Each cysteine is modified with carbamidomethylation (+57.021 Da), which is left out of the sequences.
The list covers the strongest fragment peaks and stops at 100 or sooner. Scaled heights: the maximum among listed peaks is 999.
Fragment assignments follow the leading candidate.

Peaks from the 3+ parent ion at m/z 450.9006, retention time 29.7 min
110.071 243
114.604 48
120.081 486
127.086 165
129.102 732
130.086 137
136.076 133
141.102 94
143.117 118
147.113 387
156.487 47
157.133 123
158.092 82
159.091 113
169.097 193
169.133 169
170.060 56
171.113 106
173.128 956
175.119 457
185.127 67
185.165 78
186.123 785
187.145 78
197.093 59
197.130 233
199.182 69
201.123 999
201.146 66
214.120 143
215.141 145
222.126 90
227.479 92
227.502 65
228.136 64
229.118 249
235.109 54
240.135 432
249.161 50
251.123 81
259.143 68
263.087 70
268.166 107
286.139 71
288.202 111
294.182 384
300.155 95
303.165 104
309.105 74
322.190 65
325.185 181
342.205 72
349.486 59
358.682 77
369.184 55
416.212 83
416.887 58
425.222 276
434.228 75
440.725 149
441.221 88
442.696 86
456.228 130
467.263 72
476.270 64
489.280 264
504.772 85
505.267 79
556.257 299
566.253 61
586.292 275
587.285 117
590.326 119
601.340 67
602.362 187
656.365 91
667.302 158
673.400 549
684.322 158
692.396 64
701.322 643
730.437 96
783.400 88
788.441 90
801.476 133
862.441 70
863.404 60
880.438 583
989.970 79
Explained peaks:
mz,ion
147.113,y1 +K
294.182,y2 +F
425.222,y3 +M
556.257,y4 +M
684.322,y5 +Q
880.438,y7 +PV
440.725,y7 2+
504.772,y8 2+ +K
214.120,b2 +NV
129.102,y1-H2O
130.086,y1-NH3
197.093,b2-NH3
325.185,b6-H2O 2+
186.123,a2
456.228,internal-PVQM
120.081,immonium F
Interpretation: NVEKPVQMMFK (confident)
Elemental formula: C60H99N15O16S2 | Calculated monoisotopic mass: 1349.6836 Da | Precursor mass error: -2.7 ppm | Intensity explained: 31% | Backbone bonds with an ion: 8 of 10 | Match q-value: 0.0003 | Measured neutral mass: 1349.680 Da

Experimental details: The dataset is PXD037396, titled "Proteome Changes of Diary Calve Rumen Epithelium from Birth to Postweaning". Material from Bos taurus was analysed. Sample conditions: strain: Holstein; material: rumen epithelium. The proteins underwent trypsin digestion. Which instrument and fragmentation? Q Exactive HF and HCD.